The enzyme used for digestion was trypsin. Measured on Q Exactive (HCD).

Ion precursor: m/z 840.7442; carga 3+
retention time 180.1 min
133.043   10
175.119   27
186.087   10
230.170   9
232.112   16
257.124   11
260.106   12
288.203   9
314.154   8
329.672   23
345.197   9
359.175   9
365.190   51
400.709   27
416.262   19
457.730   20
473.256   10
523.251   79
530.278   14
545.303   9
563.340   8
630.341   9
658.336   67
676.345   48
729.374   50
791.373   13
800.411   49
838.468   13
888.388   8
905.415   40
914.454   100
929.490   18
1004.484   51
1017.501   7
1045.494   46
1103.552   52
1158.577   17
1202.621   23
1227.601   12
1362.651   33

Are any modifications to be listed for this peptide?
Yes. Mods: a TMT 6/10/11-plex tag on the N-terminus and carbamidomethylation on C10.

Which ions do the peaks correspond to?
175.12 y1 +R | 288.20 y2 +L | 416.26 y3 +Q | 545.30 y4 +E | 676.35 y5 +M | 791.37 y6 +D | 905.42 y7 +N | 1004.48 y8 +V | 1103.55 y9 +V | 1202.62 y10 +V | 1362.65 y11 +C[+57.0215] | 345.20 b1 +[+229.1629]-D | 473.26 b2 +Q | 530.28 b3 +G | 658.34 b4 +Q | 729.37 b5 +A | 800.41 b6 +A | 914.45 b7 +N | 1045.49 b8 +M | 1158.58 b9 +L | 329.67 y5-H2O²⁺ | 888.39 y7-NH3 | 630.34 a4 | 1017.50 a8 | 186.09 int. QG | 232.11 int. C[+57.0215]V-CO | 257.12 int. GQA | 260.11 int. C[+57.0215]V | 359.18 int. NML | 133.04 immonium C(cam) | 230.17 intact tag

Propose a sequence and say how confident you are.
[+229.1629]-DQGQAANMLC[+57.0215]VVVNDMEQLR
Est. probability: 99%

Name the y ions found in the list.
y1, y2, y3, y4, y5, y6, y7, y8, y9, y10 and y11.

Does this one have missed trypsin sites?
None.